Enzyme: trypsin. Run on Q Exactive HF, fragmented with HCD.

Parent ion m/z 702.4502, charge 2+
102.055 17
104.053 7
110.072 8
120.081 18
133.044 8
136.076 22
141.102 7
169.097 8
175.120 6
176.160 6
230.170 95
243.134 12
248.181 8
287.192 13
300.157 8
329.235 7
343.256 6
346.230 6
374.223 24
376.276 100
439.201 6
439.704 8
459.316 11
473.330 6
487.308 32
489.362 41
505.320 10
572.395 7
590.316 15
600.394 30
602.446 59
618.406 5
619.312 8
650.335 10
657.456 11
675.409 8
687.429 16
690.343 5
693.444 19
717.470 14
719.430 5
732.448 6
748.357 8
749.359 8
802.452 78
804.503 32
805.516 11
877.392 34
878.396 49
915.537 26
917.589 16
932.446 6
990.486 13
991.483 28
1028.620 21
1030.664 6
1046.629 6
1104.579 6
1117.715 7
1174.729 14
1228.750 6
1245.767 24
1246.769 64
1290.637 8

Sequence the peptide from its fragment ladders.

Precursor: m/z 702.4502; charge: 2+; neutral mass: 1402.886 Da.

From a start of water plus a proton (19.018), the y ions read from the C-terminal end:
y1 376.276: +357.258 = K(+229.16)
y2 489.362: +113.086 = L/I
y3 602.446: +113.084 = L/I
y4 717.470: +115.024 = D
y5 804.503: +87.033 = S
y6 917.589: +113.086 = L/I
y7 1030.664: +113.075 = L/I
y8 1117.715: +87.051 = S
What remains between the final y ion and the whole peptide (MH+)? 286.18 = G with the terminal +229.16

b ladder from the N-terminus, baseline proton = 1.007:
b1 287.192: +286.185 = G with the terminal +229.16
b2 374.223: +87.031 = S
b3 487.308: +113.085 = L/I
b4 600.394: +113.086 = L/I
b5 687.429: +87.035 = S
b6 802.452: +115.023 = D
b7 915.537: +113.085 = L/I
b8 1028.620: +113.083 = L/I
Last b -> MH+ - H2O (whole peptide): 357.26 = K(+229.16)

The matched peptide reads (tmt)-GSLLSDILK(tmt) and has a calculated mass of 1402.880 Da. The masses do not tell L from I, so that choice is not read from the ladders.

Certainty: very high, 99%
Fragment ions: 376.276 y1, 489.362 y2, 602.446 y3, 717.470 y4, 804.503 y5, 917.589 y6, 1030.664 y7, 1117.715 y8, 287.192 b1, 374.223 b2, 487.308 b3, 600.394 b4, 687.429 b5, 802.452 b6, 915.537 b7, 1028.620 b8, 346.230 a2, 459.316 a3, 572.395 a4, 693.444 p-H2O(2+), 230.170 intact tag